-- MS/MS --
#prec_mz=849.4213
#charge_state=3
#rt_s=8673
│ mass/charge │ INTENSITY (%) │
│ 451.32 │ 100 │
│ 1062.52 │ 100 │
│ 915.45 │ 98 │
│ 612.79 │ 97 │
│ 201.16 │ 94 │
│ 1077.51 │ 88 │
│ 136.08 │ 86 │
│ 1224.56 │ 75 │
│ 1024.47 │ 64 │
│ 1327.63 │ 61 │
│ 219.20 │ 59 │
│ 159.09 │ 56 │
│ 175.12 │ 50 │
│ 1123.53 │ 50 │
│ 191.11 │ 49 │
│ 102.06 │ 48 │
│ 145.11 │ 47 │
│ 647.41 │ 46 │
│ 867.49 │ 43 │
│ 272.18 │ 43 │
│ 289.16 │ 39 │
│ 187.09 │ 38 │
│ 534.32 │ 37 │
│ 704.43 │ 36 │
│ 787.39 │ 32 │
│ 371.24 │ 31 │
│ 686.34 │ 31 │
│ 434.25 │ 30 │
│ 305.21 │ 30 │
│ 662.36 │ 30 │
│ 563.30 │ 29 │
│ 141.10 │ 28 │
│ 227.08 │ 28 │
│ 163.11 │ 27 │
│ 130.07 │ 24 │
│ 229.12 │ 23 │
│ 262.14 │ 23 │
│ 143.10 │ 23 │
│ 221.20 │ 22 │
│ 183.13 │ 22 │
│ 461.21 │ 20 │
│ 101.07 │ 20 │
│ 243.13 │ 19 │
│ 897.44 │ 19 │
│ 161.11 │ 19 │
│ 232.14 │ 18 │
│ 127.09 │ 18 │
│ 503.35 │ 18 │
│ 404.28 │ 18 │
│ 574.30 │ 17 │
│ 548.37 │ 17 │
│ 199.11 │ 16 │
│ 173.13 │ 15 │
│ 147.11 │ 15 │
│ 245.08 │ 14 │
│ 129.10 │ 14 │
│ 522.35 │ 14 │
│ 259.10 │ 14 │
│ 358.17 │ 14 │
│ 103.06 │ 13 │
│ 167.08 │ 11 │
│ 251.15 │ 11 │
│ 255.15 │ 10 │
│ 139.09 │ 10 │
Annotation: 175.12 -> y1 | 255.15 -> y2-NH3 | 305.21 -> tag ion | 371.24 -> y3 | 434.25 -> b1 | 563.30 -> b2 | 662.36 -> b3 | 686.34 -> y6 | 787.39 -> y7 | 897.44 -> y9-H2O | 915.45 -> y9 | 1062.52 -> y10 | 1077.51 -> b7 | 1224.56 -> b8
ID: [iTRAQ8plex]-EEVGEDNFFLFGATAEDVPR (confidence 99%)
Chemical formula: C107[13C]7H168N27[15N]O38
Calculated monoisotopic mass: 2545.2280 Da
Mass error: +5.5 ppm
Share of listed intensity explained: 28%
Bonds covered: 11 of 19
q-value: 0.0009
Measured neutral mass: 2545.242 Da

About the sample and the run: The study covers Lupinus albus and Lupinus mutabilis. The sample: material: embryonic axes; time: 96 h in vitro culture; medium: Heller medium. For digestion, trypsin was used. Instrument = Q Exactive.